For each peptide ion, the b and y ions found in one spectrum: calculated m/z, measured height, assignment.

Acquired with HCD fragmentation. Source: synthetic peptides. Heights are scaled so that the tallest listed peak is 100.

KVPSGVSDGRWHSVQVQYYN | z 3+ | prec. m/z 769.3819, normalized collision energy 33
mz:133.06 | RelativeIntensity:57 | annotation:y(1);
mz:228.17 | RelativeIntensity:31 | annotation:b(2);
mz:296.12 | RelativeIntensity:59 | annotation:y(2);
mz:459.19 | RelativeIntensity:7 | annotation:y(3);
mz:587.25 | RelativeIntensity:4 | annotation:y(4);
mz:653.84 | RelativeIntensity:5 | annotation:b(12)^2+;
mz:686.31 | RelativeIntensity:1 | annotation:y(5);
mz:746.89 | RelativeIntensity:65 | annotation:b(14)^2+;
mz:810.92 | RelativeIntensity:100 | annotation:b(15)^2+;
mz:860.45 | RelativeIntensity:21 | annotation:b(16)^2+;
mz:924.48 | RelativeIntensity:24 | annotation:b(17)^2+;
mz:991.46 | RelativeIntensity:2 | annotation:y(17)^2+;
mz:1006.01 | RelativeIntensity:8 | annotation:b(18)^2+;
mz:1039.99 | RelativeIntensity:6 | annotation:y(18)^2+

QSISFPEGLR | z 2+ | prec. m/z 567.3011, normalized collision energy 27
mz:175.12 | RelativeIntensity:3 | annotation:y(1);
mz:216.10 | RelativeIntensity:11 | annotation:b(2);
mz:286.16 | RelativeIntensity:9 | annotation:y(5)^2+;
mz:288.20 | RelativeIntensity:1 | annotation:y(2);
mz:329.18 | RelativeIntensity:7 | annotation:b(3);
mz:345.22 | RelativeIntensity:6 | annotation:y(3);
mz:359.70 | RelativeIntensity:5 | annotation:y(6)^2+;
mz:403.21 | RelativeIntensity:1 | annotation:y(7)^2+;
mz:416.21 | RelativeIntensity:2 | annotation:b(4);
mz:459.76 | RelativeIntensity:1 | annotation:y(8)^2+;
mz:474.27 | RelativeIntensity:3 | annotation:y(4);
mz:503.27 | RelativeIntensity:1 | annotation:y(9)^2+;
mz:563.28 | RelativeIntensity:1 | annotation:b(5);
mz:571.32 | RelativeIntensity:100 | annotation:y(5);
mz:718.39 | RelativeIntensity:21 | annotation:y(6);
mz:805.42 | RelativeIntensity:47 | annotation:y(7);
mz:918.50 | RelativeIntensity:20 | annotation:y(8);
mz:1005.54 | RelativeIntensity:7 | annotation:y(9)

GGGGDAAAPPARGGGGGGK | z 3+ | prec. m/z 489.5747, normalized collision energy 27
mz:115.05 | RelativeIntensity:5 | annotation:b(2);
mz:172.07 | RelativeIntensity:5 | annotation:b(3);
mz:229.09 | RelativeIntensity:4 | annotation:b(4);
mz:344.12 | RelativeIntensity:8 | annotation:b(5);
mz:415.16 | RelativeIntensity:8 | annotation:b(6);
mz:455.75 | RelativeIntensity:100 | annotation:y(11)^2+;
mz:486.19 | RelativeIntensity:4 | annotation:b(7);
mz:489.24 | RelativeIntensity:23 | annotation:y(7);
mz:491.26 | RelativeIntensity:74 | annotation:y(12)^2+;
mz:526.78 | RelativeIntensity:61 | annotation:y(13)^2+;
mz:562.30 | RelativeIntensity:43 | annotation:y(14)^2+;
mz:619.82 | RelativeIntensity:16 | annotation:y(15)^2+;
mz:648.33 | RelativeIntensity:12 | annotation:y(16)^2+;
mz:676.84 | RelativeIntensity:10 | annotation:y(17)^2+;
mz:813.43 | RelativeIntensity:6 | annotation:y(10);
mz:910.49 | RelativeIntensity:7 | annotation:y(11)

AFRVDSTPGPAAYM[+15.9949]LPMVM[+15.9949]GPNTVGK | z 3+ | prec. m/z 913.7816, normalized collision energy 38
mz:147.11 | RelativeIntensity:31 | annotation:y(1);
mz:204.13 | RelativeIntensity:78 | annotation:y(2);
mz:219.11 | RelativeIntensity:16 | annotation:b(2);
mz:303.20 | RelativeIntensity:18 | annotation:y(3);
mz:375.21 | RelativeIntensity:25 | annotation:b(3);
mz:404.25 | RelativeIntensity:16 | annotation:y(4);
mz:410.21 | RelativeIntensity:6 | annotation:y(8)^2+;
mz:466.24 | RelativeIntensity:11 | annotation:b(9)^2+;
mz:474.28 | RelativeIntensity:8 | annotation:b(4);
mz:514.76 | RelativeIntensity:46 | annotation:b(10)^2+;
mz:550.28 | RelativeIntensity:76 | annotation:b(11)^2+;
mz:573.79 | RelativeIntensity:20 | annotation:y(11)^2+;
mz:585.80 | RelativeIntensity:47 | annotation:b(12)^2+;
mz:589.31 | RelativeIntensity:83 | annotation:b(5);
mz:615.35 | RelativeIntensity:35 | annotation:y(6);
mz:667.33 | RelativeIntensity:13 | annotation:b(13)^2+;
mz:672.37 | RelativeIntensity:80 | annotation:y(7);
mz:676.34 | RelativeIntensity:32 | annotation:b(6);
mz:777.39 | RelativeIntensity:100 | annotation:b(7);
mz:819.40 | RelativeIntensity:38 | annotation:y(8);
mz:918.47 | RelativeIntensity:19 | annotation:y(9);
mz:931.46 | RelativeIntensity:94 | annotation:b(9);
mz:1049.51 | RelativeIntensity:14 | annotation:y(10);
mz:1099.55 | RelativeIntensity:31 | annotation:b(11);
mz:1146.56 | RelativeIntensity:65 | annotation:y(11);
mz:1170.59 | RelativeIntensity:67 | annotation:b(12);
mz:1259.65 | RelativeIntensity:10 | annotation:y(12);
mz:1333.65 | RelativeIntensity:23 | annotation:b(13);
mz:1334.65 | RelativeIntensity:12 | annotation:y(25)^2+

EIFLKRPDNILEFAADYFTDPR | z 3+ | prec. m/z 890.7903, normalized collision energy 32
mz:175.12 | RelativeIntensity:6 | annotation:y(1);
mz:243.13 | RelativeIntensity:10 | annotation:b(2);
mz:272.17 | RelativeIntensity:100 | annotation:y(2);
mz:387.20 | RelativeIntensity:1 | annotation:y(3);
mz:390.20 | RelativeIntensity:7 | annotation:b(3);
mz:488.25 | RelativeIntensity:1 | annotation:y(4);
mz:503.29 | RelativeIntensity:1 | annotation:b(4);
mz:557.31 | RelativeIntensity:2 | annotation:b(9)^2+;
mz:613.85 | RelativeIntensity:4 | annotation:b(10)^2+;
mz:635.31 | RelativeIntensity:4 | annotation:y(5);
mz:670.39 | RelativeIntensity:2 | annotation:b(11)^2+;
mz:734.91 | RelativeIntensity:6 | annotation:b(12)^2+;
mz:787.48 | RelativeIntensity:2 | annotation:b(6);
mz:798.38 | RelativeIntensity:9 | annotation:y(6);
mz:808.45 | RelativeIntensity:2 | annotation:b(13)^2+;
mz:843.96 | RelativeIntensity:1 | annotation:b(14)^2+;
mz:913.41 | RelativeIntensity:8 | annotation:y(7);
mz:937.00 | RelativeIntensity:3 | annotation:b(16)^2+;
mz:984.44 | RelativeIntensity:10 | annotation:y(8);
mz:999.56 | RelativeIntensity:2 | annotation:b(8);
mz:1020.49 | RelativeIntensity:1 | annotation:y(17)^2+;
mz:1055.48 | RelativeIntensity:7 | annotation:y(9);
mz:1113.61 | RelativeIntensity:2 | annotation:b(9);
mz:1200.10 | RelativeIntensity:1 | annotation:b(20)^2+;
mz:1202.55 | RelativeIntensity:6 | annotation:y(10);
mz:1214.62 | RelativeIntensity:2 | annotation:y(20)^2+;
mz:1226.69 | RelativeIntensity:4 | annotation:b(10);
mz:1331.59 | RelativeIntensity:5 | annotation:y(11);
mz:1339.77 | RelativeIntensity:3 | annotation:b(11);
mz:1444.67 | RelativeIntensity:2 | annotation:y(12);
mz:1468.82 | RelativeIntensity:3 | annotation:b(12)

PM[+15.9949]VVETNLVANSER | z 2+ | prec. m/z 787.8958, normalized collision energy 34
mz:175.12 | RelativeIntensity:13 | annotation:y(1);
mz:245.10 | RelativeIntensity:100 | annotation:b(2);
mz:304.16 | RelativeIntensity:2 | annotation:y(2);
mz:344.16 | RelativeIntensity:47 | annotation:b(3);
mz:391.19 | RelativeIntensity:6 | annotation:y(3);
mz:443.23 | RelativeIntensity:12 | annotation:b(4);
mz:505.24 | RelativeIntensity:6 | annotation:y(4);
mz:572.27 | RelativeIntensity:4 | annotation:b(5);
mz:576.27 | RelativeIntensity:20 | annotation:y(5);
mz:673.32 | RelativeIntensity:1 | annotation:b(6);
mz:675.34 | RelativeIntensity:15 | annotation:y(6);
mz:788.43 | RelativeIntensity:10 | annotation:y(7);
mz:900.45 | RelativeIntensity:1 | annotation:b(8);
mz:902.47 | RelativeIntensity:14 | annotation:y(8);
mz:999.52 | RelativeIntensity:1 | annotation:b(9);
mz:1003.52 | RelativeIntensity:29 | annotation:y(9);
mz:1070.56 | RelativeIntensity:1 | annotation:b(10);
mz:1132.56 | RelativeIntensity:40 | annotation:y(10);
mz:1231.63 | RelativeIntensity:33 | annotation:y(11);
mz:1330.70 | RelativeIntensity:28 | annotation:y(12);
mz:1477.73 | RelativeIntensity:1 | annotation:y(13)

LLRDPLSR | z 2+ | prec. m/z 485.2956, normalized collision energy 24
mz:175.12 | RelativeIntensity:8 | annotation:y(1);
mz:227.18 | RelativeIntensity:2 | annotation:b(2);
mz:262.15 | RelativeIntensity:1 | annotation:y(2);
mz:372.21 | RelativeIntensity:1 | annotation:y(6)^2+;
mz:383.28 | RelativeIntensity:2 | annotation:b(3);
mz:472.29 | RelativeIntensity:100 | annotation:y(4);
mz:498.30 | RelativeIntensity:94 | annotation:b(4);
mz:587.31 | RelativeIntensity:3 | annotation:y(5);
mz:708.44 | RelativeIntensity:4 | annotation:b(6);
mz:795.47 | RelativeIntensity:5 | annotation:b(7)

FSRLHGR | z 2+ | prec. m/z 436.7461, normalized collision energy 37
mz:175.12 | RelativeIntensity:100 | annotation:y(1);
mz:232.14 | RelativeIntensity:25 | annotation:y(2);
mz:235.11 | RelativeIntensity:13 | annotation:b(2);
mz:363.21 | RelativeIntensity:9 | annotation:y(6)^2+;
mz:369.20 | RelativeIntensity:34 | annotation:y(3);
mz:391.21 | RelativeIntensity:18 | annotation:b(3);
mz:482.28 | RelativeIntensity:46 | annotation:y(4);
mz:641.35 | RelativeIntensity:14 | annotation:b(5);
mz:698.37 | RelativeIntensity:9 | annotation:b(6)

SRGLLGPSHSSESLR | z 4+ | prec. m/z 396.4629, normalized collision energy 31
mz:175.12 | RelativeIntensity:21 | annotation:y(1);
mz:244.14 | RelativeIntensity:6 | annotation:b(2);
mz:288.20 | RelativeIntensity:6 | annotation:y(2);
mz:301.16 | RelativeIntensity:22 | annotation:b(3);
mz:333.83 | RelativeIntensity:8 | annotation:y(9)^3+;
mz:375.24 | RelativeIntensity:18 | annotation:y(3);
mz:408.20 | RelativeIntensity:35 | annotation:y(7)^2+;
mz:414.25 | RelativeIntensity:100 | annotation:b(4);
mz:451.72 | RelativeIntensity:16 | annotation:y(8)^2+;
mz:500.25 | RelativeIntensity:20 | annotation:y(9)^2+;
mz:504.28 | RelativeIntensity:8 | annotation:y(4);
mz:527.33 | RelativeIntensity:12 | annotation:b(5);
mz:528.76 | RelativeIntensity:56 | annotation:y(10)^2+;
mz:584.35 | RelativeIntensity:9 | annotation:b(6);
mz:591.31 | RelativeIntensity:26 | annotation:y(5);
mz:678.34 | RelativeIntensity:60 | annotation:y(6);
mz:815.40 | RelativeIntensity:17 | annotation:y(7);
mz:902.43 | RelativeIntensity:16 | annotation:y(8)

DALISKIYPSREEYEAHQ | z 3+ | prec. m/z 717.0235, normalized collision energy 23
mz:147.08 | RelativeIntensity:32 | annotation:y(1);
mz:187.07 | RelativeIntensity:12 | annotation:b(2);
mz:284.14 | RelativeIntensity:13 | annotation:y(2);
mz:300.16 | RelativeIntensity:56 | annotation:b(3);
mz:355.17 | RelativeIntensity:16 | annotation:y(3);
mz:413.24 | RelativeIntensity:19 | annotation:b(4);
mz:500.27 | RelativeIntensity:7 | annotation:b(5);
mz:623.28 | RelativeIntensity:14 | annotation:y(10)^2+;
mz:647.28 | RelativeIntensity:3 | annotation:y(5);
mz:704.81 | RelativeIntensity:27 | annotation:y(11)^2+;
mz:741.45 | RelativeIntensity:7 | annotation:b(7);
mz:751.90 | RelativeIntensity:4 | annotation:b(13)^2+;
mz:761.35 | RelativeIntensity:36 | annotation:y(12)^2+;
mz:825.40 | RelativeIntensity:23 | annotation:y(13)^2+;
mz:833.43 | RelativeIntensity:3 | annotation:b(14)^2+;
mz:868.92 | RelativeIntensity:100 | annotation:y(14)^2+;
mz:897.95 | RelativeIntensity:24 | annotation:b(15)^2+;
mz:904.51 | RelativeIntensity:4 | annotation:b(8);
mz:925.46 | RelativeIntensity:35 | annotation:y(15)^2+;
mz:933.47 | RelativeIntensity:30 | annotation:b(16)^2+;
mz:982.00 | RelativeIntensity:5 | annotation:y(16)^2+;
mz:1002.00 | RelativeIntensity:35 | annotation:b(17)^2+